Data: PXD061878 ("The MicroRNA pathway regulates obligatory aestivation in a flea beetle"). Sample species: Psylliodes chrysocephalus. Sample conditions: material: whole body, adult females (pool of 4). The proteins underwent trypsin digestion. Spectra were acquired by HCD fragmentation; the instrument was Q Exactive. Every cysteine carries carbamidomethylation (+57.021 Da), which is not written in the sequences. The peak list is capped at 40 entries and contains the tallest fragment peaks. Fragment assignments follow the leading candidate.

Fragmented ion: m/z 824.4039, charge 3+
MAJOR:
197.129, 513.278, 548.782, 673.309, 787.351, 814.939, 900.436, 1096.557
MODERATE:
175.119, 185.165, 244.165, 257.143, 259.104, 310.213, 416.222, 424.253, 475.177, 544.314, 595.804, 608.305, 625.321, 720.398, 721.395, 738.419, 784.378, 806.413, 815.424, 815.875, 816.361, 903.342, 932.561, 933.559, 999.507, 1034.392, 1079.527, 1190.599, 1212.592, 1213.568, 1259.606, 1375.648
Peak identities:
175.119	y1+
416.222	y4+
513.278	y5+
257.143	y5++
673.309	y6+
787.351	y7+
900.436	y8+
999.507	y9+
1096.557	y10+
548.782	y10++
1259.606	y11+
259.104	b3+
738.419	b8+
1212.592	b13+
1375.648	b14+
608.305	b7-NH3+
720.398	b8-H2O+
721.395	b8-NH3+
197.129	internal PV
310.213	internal PVI
424.253	internal PVIN
Hits:
  SNGLGPVISGNTDYPVINCPPGSR - 0.99
PTMs: only the fixed ones; Monoisotopic mass: 2470.1911 Da; Matched intensity: 69%; Bond coverage: 11 of 23; Precursor neutral mass: 2470.190 Da